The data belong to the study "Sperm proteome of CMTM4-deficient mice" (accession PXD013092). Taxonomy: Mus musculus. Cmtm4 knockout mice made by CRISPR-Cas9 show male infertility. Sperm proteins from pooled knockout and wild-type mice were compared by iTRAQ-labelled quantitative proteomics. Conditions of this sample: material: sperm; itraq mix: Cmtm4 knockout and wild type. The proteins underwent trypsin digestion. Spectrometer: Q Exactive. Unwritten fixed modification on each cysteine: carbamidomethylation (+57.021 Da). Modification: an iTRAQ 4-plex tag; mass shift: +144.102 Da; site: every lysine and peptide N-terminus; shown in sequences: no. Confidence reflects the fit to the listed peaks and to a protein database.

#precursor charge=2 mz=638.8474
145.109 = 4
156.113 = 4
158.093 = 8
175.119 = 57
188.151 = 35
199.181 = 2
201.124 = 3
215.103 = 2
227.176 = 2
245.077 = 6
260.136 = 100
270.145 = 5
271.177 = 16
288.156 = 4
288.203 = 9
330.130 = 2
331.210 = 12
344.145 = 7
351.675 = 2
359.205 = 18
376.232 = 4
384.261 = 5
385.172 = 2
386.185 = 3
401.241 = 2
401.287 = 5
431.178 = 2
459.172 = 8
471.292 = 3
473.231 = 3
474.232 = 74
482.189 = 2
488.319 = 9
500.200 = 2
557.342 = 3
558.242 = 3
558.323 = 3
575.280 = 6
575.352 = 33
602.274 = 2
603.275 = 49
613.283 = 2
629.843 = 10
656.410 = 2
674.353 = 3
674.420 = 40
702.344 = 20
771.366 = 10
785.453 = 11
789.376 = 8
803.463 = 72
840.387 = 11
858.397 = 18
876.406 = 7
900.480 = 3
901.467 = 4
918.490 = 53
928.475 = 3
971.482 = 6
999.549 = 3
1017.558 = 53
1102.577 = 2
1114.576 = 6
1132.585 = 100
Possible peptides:
- DVDEVSSLLR (99%)
Elemental formula: C51[13C]3H93N14[15N]O20 | Theoretical neutral mass: 1275.6792 Da | Precursor error: +0.8 ppm | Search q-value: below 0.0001 | Order not shown by the fragments: none
Annotated peaks: cleaved tag (145.11) | y1-NH3 (158.09) | y1 (175.12) | internal LL-CO (199.18) | internal SL (201.12) | internal VD (215.10) | internal LL (227.18) | internal DE (245.08) | b1 (260.14) | internal SSL-H2O (270.15) | y2-NH3 (271.18) | internal SSL (288.16) | y2 (288.20) | a2 (331.21) | internal VDE (344.15) | b2 (359.21) | y3-NH3 (384.26) | internal SSLL (401.24) | y3 (401.29) | internal DEVS (431.18) | y4-NH3 (471.29) | b3 (474.23) | y4 (488.32) | y5-H2O (557.34) | y5-NH3 (558.32) | a4 (575.28) | y5 (575.35) | b4 (603.28) | precursor-H2O^2 (629.84) | y6-H2O (656.41) | a5 (674.35) | y6 (674.42) | b5 (702.34) | b6-H2O (771.37) | y7-H2O (785.45) | b6 (789.38) | y7 (803.46) | b7-H2O (858.40) | b7 (876.41) | y8-H2O (900.48) | y8-NH3 (901.47) | y8 (918.49) | b8-H2O (971.48) | y9-H2O (999.55) | y9 (1017.56) | b9 (1102.58)